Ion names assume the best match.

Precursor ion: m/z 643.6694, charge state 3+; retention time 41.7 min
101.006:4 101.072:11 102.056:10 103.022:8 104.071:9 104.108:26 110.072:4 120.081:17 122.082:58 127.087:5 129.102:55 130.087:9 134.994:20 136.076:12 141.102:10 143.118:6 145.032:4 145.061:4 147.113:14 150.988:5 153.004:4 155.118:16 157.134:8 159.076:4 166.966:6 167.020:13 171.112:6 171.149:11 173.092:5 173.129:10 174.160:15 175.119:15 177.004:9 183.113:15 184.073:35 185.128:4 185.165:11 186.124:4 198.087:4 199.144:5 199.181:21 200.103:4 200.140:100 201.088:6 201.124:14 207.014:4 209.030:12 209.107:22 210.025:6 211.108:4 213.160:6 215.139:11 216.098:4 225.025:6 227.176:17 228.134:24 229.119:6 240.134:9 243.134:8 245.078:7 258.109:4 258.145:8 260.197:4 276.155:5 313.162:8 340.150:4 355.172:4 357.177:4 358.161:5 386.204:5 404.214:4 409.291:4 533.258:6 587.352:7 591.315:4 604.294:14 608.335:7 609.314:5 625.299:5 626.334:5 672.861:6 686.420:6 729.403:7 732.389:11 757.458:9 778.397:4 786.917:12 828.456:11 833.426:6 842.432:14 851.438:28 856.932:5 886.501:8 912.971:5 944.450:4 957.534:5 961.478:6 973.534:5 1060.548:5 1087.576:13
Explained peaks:
mz,ion
101.072,Q immonium
102.056,E immonium
129.102,y1-H2O
130.087,y1-NH3
147.113,y1
200.140,a2
211.108,b2-NH3
228.134,b2
258.145,y2-H2O
276.155,y2
340.150,b3-NH3
357.177,b3
358.161,internal IED
386.204,y3-H2O
404.214,y3
533.258,y4
604.294,y5
608.335,y10^2
672.861,y11^2
729.403,y12^2
732.389,y6
778.397,y13-NH3^2
786.917,y13^2
842.432,b7
851.438,y14^2
973.534,y8
1087.576,y9
Candidates:
* NIEDLEKNLQKAEQEK (confidence 0.99)
Mods: none
Calculated monoisotopic mass: 1927.9851 Da
Precursor neutral mass: 1927.986 Da

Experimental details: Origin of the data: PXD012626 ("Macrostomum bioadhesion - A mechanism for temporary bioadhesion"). Source organism: Macrostomum lignano. The sample: strain: DV1. Proteins were proteolysed with trypsin. Mass spectrometer: Q Exactive. Fragmentation method: HCD.